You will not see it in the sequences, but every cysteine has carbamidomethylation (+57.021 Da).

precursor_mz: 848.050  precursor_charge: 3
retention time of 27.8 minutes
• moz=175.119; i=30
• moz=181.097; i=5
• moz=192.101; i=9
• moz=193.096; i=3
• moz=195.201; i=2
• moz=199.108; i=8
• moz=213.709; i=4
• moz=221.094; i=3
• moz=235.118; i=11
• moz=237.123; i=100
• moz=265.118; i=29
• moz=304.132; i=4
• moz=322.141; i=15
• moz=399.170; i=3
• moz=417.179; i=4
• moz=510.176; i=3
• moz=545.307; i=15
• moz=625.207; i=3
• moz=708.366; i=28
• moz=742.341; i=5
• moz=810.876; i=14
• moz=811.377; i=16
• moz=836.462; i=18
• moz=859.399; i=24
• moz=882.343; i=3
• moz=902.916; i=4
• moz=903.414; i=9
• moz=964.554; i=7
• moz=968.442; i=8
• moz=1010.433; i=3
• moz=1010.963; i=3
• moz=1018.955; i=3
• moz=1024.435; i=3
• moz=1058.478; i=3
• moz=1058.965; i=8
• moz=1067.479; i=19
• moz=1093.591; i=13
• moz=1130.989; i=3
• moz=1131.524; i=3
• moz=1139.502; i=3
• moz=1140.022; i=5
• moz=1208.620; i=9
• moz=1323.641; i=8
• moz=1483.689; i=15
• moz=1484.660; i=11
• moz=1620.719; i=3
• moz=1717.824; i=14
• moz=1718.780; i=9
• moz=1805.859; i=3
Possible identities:
#1 TYGSPTMSPHCDDEKKYGVVDR (confident)
Elemental formula: C107H164N30O38S2 | Share of listed intensity explained: 89% | From protein: Phosphomannomutase / phosphoglucomutase (SAMN04488557_4163, A0A1I7NWU2) | Location: 391-412 | Measured neutral mass: 2541.128 Da | Residues the ladder does not order: T1-Y2, G18-D21
Peak assignments: y1 (175.119), y5 (545.307), y6 (708.366), y7 (836.462), y8 (964.554), y9 (1093.591), y10 (1208.620), y11 (1323.641), y12 (1483.689), y12^2 (742.341), y13 (1620.719), y13^2 (810.876), y14 (1717.824), y14^2 (859.399), y15^2 (902.916), y16^2 (968.442), y17^2 (1018.955), y18^2 (1067.479), y20^2 (1139.502), b2 (265.118), b3 (322.141), y17-NH3^2 (1010.433), y18-H2O^2 (1058.478), y18-NH3^2 (1058.965), y20-NH3^2 (1130.989), b3-H2O (304.132), a2 (237.123), PT-H2O internal (181.097), YG-CO internal (193.096), PT internal (199.108), YG internal (221.094), PH internal (235.118), SPTM internal (417.179), PHCD internal (510.176), y13^2 M+1 (811.377), y15^2 M+1 (903.414)

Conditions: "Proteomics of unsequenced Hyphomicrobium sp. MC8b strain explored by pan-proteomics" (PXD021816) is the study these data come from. Species sampled: Hyphomicrobium sp. MC8b. Recorded for this sample: strain: MC8b; material: cells; medium: mineral minimal medium; time: exponential phase; genome: PRJEB40967. The protease used was trypsin. Analysis was carried out on Q Exactive HF.